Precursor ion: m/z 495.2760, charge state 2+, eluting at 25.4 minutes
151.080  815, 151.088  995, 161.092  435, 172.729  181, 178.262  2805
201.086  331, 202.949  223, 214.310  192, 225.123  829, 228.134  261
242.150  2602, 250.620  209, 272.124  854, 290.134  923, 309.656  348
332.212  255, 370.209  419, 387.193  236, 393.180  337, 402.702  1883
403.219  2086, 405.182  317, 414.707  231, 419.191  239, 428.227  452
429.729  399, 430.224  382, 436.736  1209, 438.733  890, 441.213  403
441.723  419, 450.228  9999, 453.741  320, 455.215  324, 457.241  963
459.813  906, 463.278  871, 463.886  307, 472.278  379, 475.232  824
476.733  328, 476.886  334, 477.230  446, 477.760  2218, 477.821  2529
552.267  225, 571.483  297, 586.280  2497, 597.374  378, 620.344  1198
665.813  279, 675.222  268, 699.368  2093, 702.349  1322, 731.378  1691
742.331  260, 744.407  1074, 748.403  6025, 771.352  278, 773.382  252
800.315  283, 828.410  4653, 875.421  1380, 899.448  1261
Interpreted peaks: y3 +M[+15.9949]QV 393.180 | y5 +KV 620.344 | y6 +Q 748.403 | y7++ +Q 438.733 | b2 +IQ 242.150 | b3 +Q 370.209 | b5 +KV 597.374 | b6 +M[+15.9949] 744.407 | b7++ +Q 436.736 | y2-H2O 228.134 | y6-NH3 731.378 | y7-NH3++ 430.224 | b2-NH3 225.123 | b7-NH3++ 428.227 | prec-CH4SO++ 463.278
Shortlist:
  IQQKVM[+15.9949]QV (prob. 99%)
PTMs: oxidation on M6
Chemical formula: C42H76N12O13S
Precursor mass error: -0.1 ppm
Matched intensity: 27%
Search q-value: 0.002
Source protein: SEC14 domain and spectrin repeat-containing protein 1 (SESTD1, Q86VW0)
Location: 277-284
Probable second peptide in the scan: KEQAELEAA, 2+, precursor 494.75. Ions: y2 161.092 | y3 290.134 | y4 403.219 | b4 457.241 | b5 586.280 | b6 699.368 | b7 828.410 | b8 899.448

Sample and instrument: Sample origin: Homo sapiens. Sample details: material: brain tumor tissue; clinical group: medulloblastoma; extract: HLA class I immunoprecipitation (W6/32). These peptides were analyzed without prior protease digestion. Recorded with CID fragmentation (instrument: Orbitrap Fusion Lumos).